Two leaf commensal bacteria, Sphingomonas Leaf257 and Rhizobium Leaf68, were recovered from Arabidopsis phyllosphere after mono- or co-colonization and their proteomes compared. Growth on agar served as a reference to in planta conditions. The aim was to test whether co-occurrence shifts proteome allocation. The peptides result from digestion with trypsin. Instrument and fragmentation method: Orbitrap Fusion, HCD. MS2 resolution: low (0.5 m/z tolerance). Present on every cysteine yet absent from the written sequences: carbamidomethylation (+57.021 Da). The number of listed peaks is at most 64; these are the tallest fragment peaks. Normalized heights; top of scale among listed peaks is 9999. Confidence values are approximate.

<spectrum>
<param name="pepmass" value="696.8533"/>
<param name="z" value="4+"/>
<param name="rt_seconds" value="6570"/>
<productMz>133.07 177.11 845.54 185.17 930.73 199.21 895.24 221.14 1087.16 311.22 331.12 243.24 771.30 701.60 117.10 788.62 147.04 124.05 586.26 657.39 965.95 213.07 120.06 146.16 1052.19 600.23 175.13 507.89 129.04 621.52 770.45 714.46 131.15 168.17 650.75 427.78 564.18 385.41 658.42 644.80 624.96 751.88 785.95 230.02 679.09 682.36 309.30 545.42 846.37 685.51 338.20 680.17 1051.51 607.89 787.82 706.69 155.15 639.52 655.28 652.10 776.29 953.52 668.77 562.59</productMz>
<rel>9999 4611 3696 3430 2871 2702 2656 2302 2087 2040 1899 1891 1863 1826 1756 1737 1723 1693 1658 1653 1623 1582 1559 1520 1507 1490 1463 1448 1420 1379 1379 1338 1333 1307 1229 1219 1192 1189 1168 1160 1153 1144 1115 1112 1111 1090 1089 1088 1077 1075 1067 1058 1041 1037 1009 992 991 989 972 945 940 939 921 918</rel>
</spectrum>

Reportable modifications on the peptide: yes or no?
No, none to report.

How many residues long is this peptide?
The peptide has 26 residues.

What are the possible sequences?
VLADNVAGNAAVDFANIDKAPEERER - 99%

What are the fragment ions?
y(1)	175.13
y(8)++	507.89
y(13)++	787.82
y(14)++	845.54
y(14)+++	564.18
y(15)++	895.24
y(16)++	930.73
y(17)++	965.95
y(19)++	1051.51
y(20)++	1087.16
b(2)	213.07
a(2)	185.17
y(11)++ or b(14)++	679.09
F immonium	120.06